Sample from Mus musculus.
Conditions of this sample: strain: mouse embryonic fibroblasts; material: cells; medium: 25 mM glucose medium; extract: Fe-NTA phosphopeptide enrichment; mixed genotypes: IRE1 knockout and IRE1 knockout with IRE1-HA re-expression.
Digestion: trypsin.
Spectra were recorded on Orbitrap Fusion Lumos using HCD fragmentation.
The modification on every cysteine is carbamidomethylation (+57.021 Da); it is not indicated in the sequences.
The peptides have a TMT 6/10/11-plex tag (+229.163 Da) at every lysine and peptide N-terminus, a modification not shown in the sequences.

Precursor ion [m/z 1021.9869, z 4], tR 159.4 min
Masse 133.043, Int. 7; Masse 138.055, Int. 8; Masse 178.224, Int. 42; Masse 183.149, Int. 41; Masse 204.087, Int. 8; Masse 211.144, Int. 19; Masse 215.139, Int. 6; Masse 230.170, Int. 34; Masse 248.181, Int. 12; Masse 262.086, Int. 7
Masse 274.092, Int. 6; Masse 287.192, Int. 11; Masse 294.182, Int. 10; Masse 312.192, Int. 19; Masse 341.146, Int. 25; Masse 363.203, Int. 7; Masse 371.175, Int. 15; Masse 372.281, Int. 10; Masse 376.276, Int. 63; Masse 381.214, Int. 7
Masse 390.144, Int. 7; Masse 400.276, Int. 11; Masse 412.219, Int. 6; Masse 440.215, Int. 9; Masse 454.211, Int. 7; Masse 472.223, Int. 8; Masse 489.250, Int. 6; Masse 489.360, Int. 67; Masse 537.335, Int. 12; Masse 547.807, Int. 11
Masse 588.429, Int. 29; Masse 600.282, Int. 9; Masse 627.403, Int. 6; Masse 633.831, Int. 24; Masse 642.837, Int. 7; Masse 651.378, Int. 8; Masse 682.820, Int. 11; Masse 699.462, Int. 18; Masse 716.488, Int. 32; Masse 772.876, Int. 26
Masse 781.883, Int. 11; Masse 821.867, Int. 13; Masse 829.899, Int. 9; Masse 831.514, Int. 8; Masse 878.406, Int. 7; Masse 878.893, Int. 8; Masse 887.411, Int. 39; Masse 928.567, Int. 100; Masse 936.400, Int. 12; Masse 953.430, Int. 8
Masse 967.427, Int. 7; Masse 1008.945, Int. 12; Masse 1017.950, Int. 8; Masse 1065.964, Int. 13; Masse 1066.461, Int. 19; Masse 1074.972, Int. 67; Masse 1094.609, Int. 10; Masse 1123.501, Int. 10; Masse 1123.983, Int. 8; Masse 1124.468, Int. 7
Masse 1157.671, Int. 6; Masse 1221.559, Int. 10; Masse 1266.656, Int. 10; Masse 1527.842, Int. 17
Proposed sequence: GIHNFRAS[Phospho]GDYDNDCTNPITPLCTQPDQVIK
Confidence: high
Modifications: phosphorylation on S8 | Calculated mass: 4083.9226 Da | Share of listed intensity explained: 80% | Bonds covered: 16 of 30 | Species: Mus musculus
Peak assignments: y1 (376.276); y2 (489.360); y3 (588.429); y4 (716.488); y5 (831.514); y6 (928.567); y8 (1157.671); y11 (1527.842); b1 (287.192); b2 (400.276); b3 (537.335); b4 (651.378); b10^2+ (682.820); b12^2+ (821.867); b13^2+ (878.893); b14^2+ (936.400); y4-NH3 (699.462); b8-H3PO4 (1094.609); b8-H3PO4^2+ (547.807); b10-H3PO4 (1266.656); b10-H3PO4^2+ (633.831); b12-H3PO4^2+ (772.876); b13-H3PO4^2+ (829.899); b14-H3PO4^2+ (887.411); b15-H3PO4^2+ (967.427); b16-H3PO4^2+ (1017.950); b17-H3PO4^2+ (1074.972); b18-H3PO4^2+ (1123.501); a2 (372.281); PI-CO internal (183.149); PI internal (211.144); IT internal (215.139); CT internal (262.086); PIT-H2O internal (294.182); PIT internal (312.192); QPD internal (341.146); PLC internal (371.175); CTQ internal (390.144); PDQV internal (440.215); TPLC internal (472.223); PLCTQ internal (600.282); imm. C(cam) (133.043); whole tag (230.170)